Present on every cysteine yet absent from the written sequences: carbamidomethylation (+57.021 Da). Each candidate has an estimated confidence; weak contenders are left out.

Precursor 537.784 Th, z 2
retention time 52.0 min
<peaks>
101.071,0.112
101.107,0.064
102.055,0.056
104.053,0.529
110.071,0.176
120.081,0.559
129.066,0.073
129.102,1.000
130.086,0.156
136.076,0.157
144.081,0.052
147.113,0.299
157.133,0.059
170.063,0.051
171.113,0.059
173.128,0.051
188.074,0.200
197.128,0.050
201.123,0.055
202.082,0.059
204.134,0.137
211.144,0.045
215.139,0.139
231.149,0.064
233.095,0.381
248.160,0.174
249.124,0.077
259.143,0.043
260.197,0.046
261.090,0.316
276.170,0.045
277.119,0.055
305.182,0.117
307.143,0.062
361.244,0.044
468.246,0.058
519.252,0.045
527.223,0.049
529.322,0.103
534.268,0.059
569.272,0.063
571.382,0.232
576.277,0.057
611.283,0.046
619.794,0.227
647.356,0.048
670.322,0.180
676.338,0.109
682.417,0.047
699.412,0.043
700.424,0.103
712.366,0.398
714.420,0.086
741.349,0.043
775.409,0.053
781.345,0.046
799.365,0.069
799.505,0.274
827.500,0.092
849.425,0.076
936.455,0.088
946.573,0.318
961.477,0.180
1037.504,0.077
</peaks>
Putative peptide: IGEQLNICK
ID confidence: 0.90
Backbone bonds with an ion: 7 of 8; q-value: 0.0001; Order taken from the database: N6-I7
Ion assignments:
<peaks>
101.071,0.112 = Q immonium
101.107,0.064 = K immonium
102.055,0.056 = E immonium
104.053,0.529 = ?
110.071,0.176 = ?
120.081,0.559 = ?
129.066,0.073 = ?
129.102,1.000 = y(1)-H2O+
130.086,0.156 = y(1)-NH3+
136.076,0.157 = ?
144.081,0.052 = ?
147.113,0.299 = y(1)+
157.133,0.059 = ?
170.063,0.051 = ?
171.113,0.059 = b(2)+
173.128,0.051 = ?
188.074,0.200 = ?
197.128,0.050 = ?
201.123,0.055 = ?
202.082,0.059 = ?
204.134,0.137 = ?
211.144,0.045 = ?
215.139,0.139 = ?
231.149,0.064 = ?
233.095,0.381 = ?
248.160,0.174 = ?
249.124,0.077 = ?
259.143,0.043 = ?
260.197,0.046 = ?
261.090,0.316 = ?
276.170,0.045 = ?
277.119,0.055 = ?
305.182,0.117 = ?
307.143,0.062 = y(2)+
361.244,0.044 = ?
468.246,0.058 = ?
519.252,0.045 = ?
527.223,0.049 = ?
529.322,0.103 = ?
534.268,0.059 = y(4)+
569.272,0.063 = ?
571.382,0.232 = ?
576.277,0.057 = ?
611.283,0.046 = ?
619.794,0.227 = ?
647.356,0.048 = y(5)+
670.322,0.180 = ?
676.338,0.109 = ?
682.417,0.047 = ?
699.412,0.043 = ?
700.424,0.103 = ?
712.366,0.398 = ?
714.420,0.086 = ?
741.349,0.043 = ?
775.409,0.053 = y(6)+
781.345,0.046 = ?
799.365,0.069 = ?
799.505,0.274 = ?
827.500,0.092 = ?
849.425,0.076 = ?
936.455,0.088 = ?
946.573,0.318 = ?
961.477,0.180 = y(8)+
1037.504,0.077 = ?
</peaks>
Probable second peptide in the scan: MEISNTSHPFYTGK/3 at m/z 537.92, with y(2)+ = 204.13, b(2)+ = 261.09, y(3)+ = 305.18, y(4)+ = 468.25, y(6)+ = 712.37, y(7)+ = 849.43, y(8)+ = 936.46, y(9)+ = 1037.50

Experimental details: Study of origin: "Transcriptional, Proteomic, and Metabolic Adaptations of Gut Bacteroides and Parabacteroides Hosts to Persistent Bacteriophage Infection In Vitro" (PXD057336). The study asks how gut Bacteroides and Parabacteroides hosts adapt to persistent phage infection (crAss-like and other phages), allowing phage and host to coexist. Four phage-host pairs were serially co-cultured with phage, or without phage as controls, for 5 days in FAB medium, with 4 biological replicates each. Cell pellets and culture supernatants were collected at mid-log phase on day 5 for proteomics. The protein sample was treated with trypsin for digestion. MS instrument: Orbitrap Exploris 480 | fragmentation: HCD.